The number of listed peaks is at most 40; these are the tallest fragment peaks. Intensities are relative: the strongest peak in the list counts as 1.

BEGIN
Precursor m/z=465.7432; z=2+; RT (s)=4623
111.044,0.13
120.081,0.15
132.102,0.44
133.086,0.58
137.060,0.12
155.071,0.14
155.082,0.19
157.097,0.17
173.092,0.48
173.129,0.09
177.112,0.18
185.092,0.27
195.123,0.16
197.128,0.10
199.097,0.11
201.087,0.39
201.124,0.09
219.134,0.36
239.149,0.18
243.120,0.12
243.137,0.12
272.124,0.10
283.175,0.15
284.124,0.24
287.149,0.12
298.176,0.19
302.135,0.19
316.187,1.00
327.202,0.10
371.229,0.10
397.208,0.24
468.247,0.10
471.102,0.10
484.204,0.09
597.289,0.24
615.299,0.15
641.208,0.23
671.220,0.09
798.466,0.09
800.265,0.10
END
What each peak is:
132.10: y1 +L
219.13: y2 +S
316.19: y3 +P
201.09: b2 +AE
272.12: b3 +A
615.30: b6 +ETL
201.12: y2-H2O
298.18: y3-H2O
484.20: b5-H2O
597.29: b6-H2O
173.09: a2
157.10: internal-PS-CO
185.09: internal-PS
284.12: internal-AET-H2O
302.14: internal-AET
Peptide candidates:
1. AEAETLPSL, probability 95%
Formula: C40H67N9O16
Precursor mass error: +1.4 ppm
Bonds covered: 5 of 8
Protein's organism: Homo sapiens

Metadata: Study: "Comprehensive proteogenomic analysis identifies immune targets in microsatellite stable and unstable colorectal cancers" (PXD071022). Organism: Homo sapiens. HLA class I immunopeptidomics of primary colorectal tumours was combined with matched RNA-seq. The aim was to find tumour-associated and aberrantly expressed tumour-specific antigens, and to test whether microsatellite-stable tumours are antigen poor compared with microsatellite-unstable ones. Each tumour gave one immunoprecipitation, injected twice. The sample: material: primary tumor tissue (colon); clinical group: colorectal adenocarcinoma; extract: HLA class I peptides (W6/32 immunoprecipitation). No protease digestion was performed before the peptides were measured. Instrument used: Orbitrap Ascend.